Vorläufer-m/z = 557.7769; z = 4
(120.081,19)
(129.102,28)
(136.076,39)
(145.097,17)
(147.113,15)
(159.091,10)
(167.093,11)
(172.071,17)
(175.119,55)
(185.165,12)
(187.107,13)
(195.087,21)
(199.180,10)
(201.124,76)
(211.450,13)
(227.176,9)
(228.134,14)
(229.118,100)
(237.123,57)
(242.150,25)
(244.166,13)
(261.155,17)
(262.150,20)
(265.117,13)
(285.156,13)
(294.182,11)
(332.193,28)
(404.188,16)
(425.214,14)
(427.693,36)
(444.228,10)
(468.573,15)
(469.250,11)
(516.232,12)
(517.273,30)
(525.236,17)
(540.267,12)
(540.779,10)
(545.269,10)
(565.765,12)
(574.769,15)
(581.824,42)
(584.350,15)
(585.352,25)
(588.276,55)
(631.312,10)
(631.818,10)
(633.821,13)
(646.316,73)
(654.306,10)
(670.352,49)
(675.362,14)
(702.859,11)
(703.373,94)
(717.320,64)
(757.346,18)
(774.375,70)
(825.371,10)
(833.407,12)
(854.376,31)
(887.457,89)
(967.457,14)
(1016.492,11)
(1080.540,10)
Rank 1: ATGHDITEHSVLIHEYYSR
P(correct): 0.99
PTMs: none
Elemental formula: C98H146N28O32
Monoisotopic mass: 2227.0658 Da
Precursor mass error: +5.7 ppm
Matched intensity: 31%
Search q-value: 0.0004
Protein match: Eukaryotic translation initiation factor 3 subunit F (EIF3F, O00303)
Species: Homo sapiens
Matched peaks:
Y immonium	136.076
a2	145.097
y1	175.119
y2	262.150
b8-H2O^2+	404.188
y3	425.214
y6^2+	427.693
y11^3+	468.573
b10-H2O^2+	516.232
b10^2+	525.236
y8^2+	540.779
y13^3+	545.269
b11-H2O^2+	565.765
b11^2+	574.769
y4	588.276
b12^2+	631.312
b12^2+ isotope	631.818
y10^2+	633.821
y5	717.320
b8	825.371
y6	854.376
y7	967.457
y8	1080.540

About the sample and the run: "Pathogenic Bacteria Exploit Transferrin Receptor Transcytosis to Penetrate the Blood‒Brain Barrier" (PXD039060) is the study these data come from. The biological source of the sample is Homo sapiens. Conditions of this sample: strain: HBMEC (human brain microvascular endothelial cells). Enzymatic digestion was performed using trypsin. These are HCD spectra acquired on Q Exactive HF.